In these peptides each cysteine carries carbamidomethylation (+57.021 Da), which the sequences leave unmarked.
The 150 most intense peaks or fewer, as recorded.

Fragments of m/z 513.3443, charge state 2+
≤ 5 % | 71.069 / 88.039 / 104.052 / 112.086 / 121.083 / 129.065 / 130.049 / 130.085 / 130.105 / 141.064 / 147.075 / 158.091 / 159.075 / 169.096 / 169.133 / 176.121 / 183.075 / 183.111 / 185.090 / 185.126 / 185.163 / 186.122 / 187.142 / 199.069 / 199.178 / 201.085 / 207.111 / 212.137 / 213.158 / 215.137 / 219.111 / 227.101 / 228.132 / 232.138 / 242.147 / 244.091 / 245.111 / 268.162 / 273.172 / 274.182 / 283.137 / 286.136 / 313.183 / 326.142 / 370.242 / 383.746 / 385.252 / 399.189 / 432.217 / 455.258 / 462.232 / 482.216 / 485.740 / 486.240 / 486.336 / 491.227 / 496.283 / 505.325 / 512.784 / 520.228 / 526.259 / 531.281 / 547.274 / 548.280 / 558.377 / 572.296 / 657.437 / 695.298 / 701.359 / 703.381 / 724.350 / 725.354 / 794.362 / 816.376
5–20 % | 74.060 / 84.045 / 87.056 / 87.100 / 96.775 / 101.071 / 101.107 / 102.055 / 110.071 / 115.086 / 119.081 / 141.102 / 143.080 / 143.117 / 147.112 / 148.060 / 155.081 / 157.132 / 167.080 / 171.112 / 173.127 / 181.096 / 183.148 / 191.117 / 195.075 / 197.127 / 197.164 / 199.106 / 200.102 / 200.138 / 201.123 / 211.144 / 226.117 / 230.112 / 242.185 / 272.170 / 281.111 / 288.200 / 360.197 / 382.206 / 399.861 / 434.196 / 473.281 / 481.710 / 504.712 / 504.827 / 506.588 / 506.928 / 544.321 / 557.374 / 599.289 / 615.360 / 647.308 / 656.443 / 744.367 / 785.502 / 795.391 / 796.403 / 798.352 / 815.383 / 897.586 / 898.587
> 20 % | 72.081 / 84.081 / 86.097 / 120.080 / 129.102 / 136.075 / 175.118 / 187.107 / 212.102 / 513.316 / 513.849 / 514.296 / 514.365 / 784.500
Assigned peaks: y1+ +R 175.118, y4+ +VLV 486.336, y5+ +A 557.374, y6+ +V 656.443, y7+ +Q 784.500, y8+ +L 897.586, b2+ +KL 242.185, b3+ +Q 370.242, y1-NH3+ 158.091, a1+ 101.107, precursor-NH3++ 504.827, V immonium 72.081, Q-NH3 immonium 84.045, K-NH3 immonium 84.081, L/I immonium 86.097, Q immonium 101.071, R-NH3 immonium 112.086, L/I immonium M+1 87.100, y1+ M+1 176.121, precursor-NH3++ M+1 505.325, y5+ M+1 558.377, y7+ M+1 785.502, y8+ M+1 898.587
Leading candidate: KLQVAVLVR
P(correct): 0.90
Not ruled out: none
Modifications: none
Formula: C47H88N14O11
Mass error: -1.6 ppm
Matched intensity: 27%
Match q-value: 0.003
Measured neutral mass: 1024.674 Da
Order not shown by the fragments: V6-V8

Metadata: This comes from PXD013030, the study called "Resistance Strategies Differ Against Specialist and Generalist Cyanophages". The sample was digested using trypsin. How were the spectra acquired? On Q Exactive, using HCD.